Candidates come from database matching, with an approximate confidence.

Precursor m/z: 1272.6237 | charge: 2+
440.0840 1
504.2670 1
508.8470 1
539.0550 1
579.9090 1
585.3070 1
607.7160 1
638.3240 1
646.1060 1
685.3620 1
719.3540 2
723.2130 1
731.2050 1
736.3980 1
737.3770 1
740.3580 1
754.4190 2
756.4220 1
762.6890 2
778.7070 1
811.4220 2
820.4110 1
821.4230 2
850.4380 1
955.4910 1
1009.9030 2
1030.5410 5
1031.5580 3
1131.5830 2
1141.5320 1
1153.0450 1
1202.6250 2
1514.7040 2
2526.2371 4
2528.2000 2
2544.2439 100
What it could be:
* QLNEVAVGGSSNDAATPITQSEEVK 0.90
Formula: C105H174N30O43
Calculated mass: 2543.2351 Da
Error: -0.9 ppm
Share of listed intensity explained: 79%
Measured neutral mass: 2543.233 Da
Termini: one end was not made by the enzyme
Order taken from the database: Q1-V7, G9-S10, S11-A14, P17-I18, Q20-S21, E22-K25
Peak identities: y4 504.2670; b6-17 638.3240; y6 719.3540; b7-18 736.3980; b7-17 737.3770; b7 754.4190; b8 811.4220; y7 820.4110; b9-18 850.4380; b10 955.4910; y9 1030.5410; y10 1131.5830; y11 1202.6250; b16 1514.7040; precursor 2544.2439

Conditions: This one is from Nicotiana benthamiana. The study searches for host protein partners of the beet necrotic yellow vein virus silencing suppressor p14 in Nicotiana benthamiana leaves. Partners were captured by anti-Flag immunoprecipitation of transiently expressed Flag-p14 (against untagged p14) and by TurboID proximity labelling of TurboID-EYFP-p14 (against TurboID-EYFP), three biological replicates per construct, followed by LC-MS/MS. Recorded for this sample: material: leaf; treatment: TurboID-EYFP-p14 (bait); extract: streptavidin enrichment of biotinylated proteins; dose: 200 µM biotin; time: 40 h post-infiltration plus 6 h biotin; method: timsTOF Pro 2, DDA. Proteolysis: trypsin.